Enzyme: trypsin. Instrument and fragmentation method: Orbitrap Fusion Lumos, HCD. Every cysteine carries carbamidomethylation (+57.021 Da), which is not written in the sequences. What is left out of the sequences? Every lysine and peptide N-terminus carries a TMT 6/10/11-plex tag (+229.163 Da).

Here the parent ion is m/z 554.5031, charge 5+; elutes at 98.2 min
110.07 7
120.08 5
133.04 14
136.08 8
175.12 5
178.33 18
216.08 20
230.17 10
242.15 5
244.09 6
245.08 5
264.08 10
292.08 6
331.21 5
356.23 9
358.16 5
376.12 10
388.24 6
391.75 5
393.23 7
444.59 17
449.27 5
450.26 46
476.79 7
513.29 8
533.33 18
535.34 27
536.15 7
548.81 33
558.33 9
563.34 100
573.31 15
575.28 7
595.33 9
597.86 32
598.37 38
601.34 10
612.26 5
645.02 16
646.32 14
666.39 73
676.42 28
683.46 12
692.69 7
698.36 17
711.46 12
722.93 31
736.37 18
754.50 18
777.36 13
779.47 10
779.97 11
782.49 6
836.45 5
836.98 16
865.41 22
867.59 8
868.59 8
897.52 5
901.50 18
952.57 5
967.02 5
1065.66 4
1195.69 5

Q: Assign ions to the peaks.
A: 175.12 y1 +R; 952.57 y6; 476.79 y6++; 1065.66 y7 +I; 533.33 y7++; 597.86 y8++ +E; 666.39 y9++ +H; 444.59 y9+++; 722.93 y10++ +I; 779.47 y11++ +L; 836.98 y12++ +D; 558.33 y12+++; 901.50 y13++ +E; 601.34 y13+++; 967.02 y14++ +M; 645.02 y14+++; 698.36 y15+++ +C; 393.23 b1 +Y; 450.26 b2 +G; 563.34 b3 +I; 676.42 b4 +I; 836.45 b5 +C; 535.34 a3; 245.08 internal-ED; 264.08 internal-CM-CO; 292.08 internal-CM; 358.16 internal-EDL; 376.12 internal-MED; 536.15 internal-CMED; 110.07 immonium H; 133.04 immonium C(cam); 136.08 immonium Y; 230.17 intact tag; 779.97 y11++ iso1

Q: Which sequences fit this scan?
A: YGIICMEDLIHEIYTVGKR
Reliability: very strong

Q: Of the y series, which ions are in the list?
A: y1, y6, y7, y8, y9, y10, y11, y12, y13, y14 and y15.

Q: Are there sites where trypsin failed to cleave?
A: missed=1; after K18.

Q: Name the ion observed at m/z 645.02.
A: Identity of m/z 645.02: y14+++ - the last 14 residues (MEDLIHEIYTVGKR), charge 3+.

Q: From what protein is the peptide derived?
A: Large ribosomal subunit protein uL30 (RPL7, P18124), residues 182 to 200.